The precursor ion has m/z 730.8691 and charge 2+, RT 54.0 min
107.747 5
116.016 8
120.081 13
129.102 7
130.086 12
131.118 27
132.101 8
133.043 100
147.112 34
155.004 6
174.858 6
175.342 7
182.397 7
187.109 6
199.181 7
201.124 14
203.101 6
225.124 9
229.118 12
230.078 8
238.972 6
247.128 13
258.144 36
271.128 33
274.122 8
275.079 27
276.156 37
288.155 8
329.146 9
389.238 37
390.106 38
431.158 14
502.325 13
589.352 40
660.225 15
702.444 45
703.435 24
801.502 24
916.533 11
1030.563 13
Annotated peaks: 147.112 y1 | 276.156 y2 | 389.238 y3 | 502.325 y4 | 589.352 y5 | 702.444 y6 | 801.502 y7 | 916.533 y8 | 1030.563 y9 | 271.128 b2 | 431.158 b3 | 660.225 b5 | 129.102 y1-H2O | 130.086 y1-NH3 | 258.144 y2-H2O | 201.124 internal LS | 230.078 internal ND | 274.122 internal IC[Carbamidomethyl] | 275.079 internal C[Carbamidomethyl]N | 329.146 internal NDV | 390.106 internal C[Carbamidomethyl]ND | 133.043 C(cam) immonium
Ranked matches: {"[Acetyl]-DIC[Carbamidomethyl]NDVLSLLEK": "99%"}
Formula: C62H105N15O23S; Monoisotopic mass: 1459.7228 Da; Explained intensity: 76%; From protein: 14-3-3 protein zeta/delta (YWHAZ, P63104); Residues: 92-103; Organism: Homo sapiens; Precursor neutral mass: 1459.724 Da; Order not shown by the fragments: D1-I2

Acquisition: Taxonomy: Homo sapiens. Protein cleavage by trypsin. Note that fragmentation was by HCD.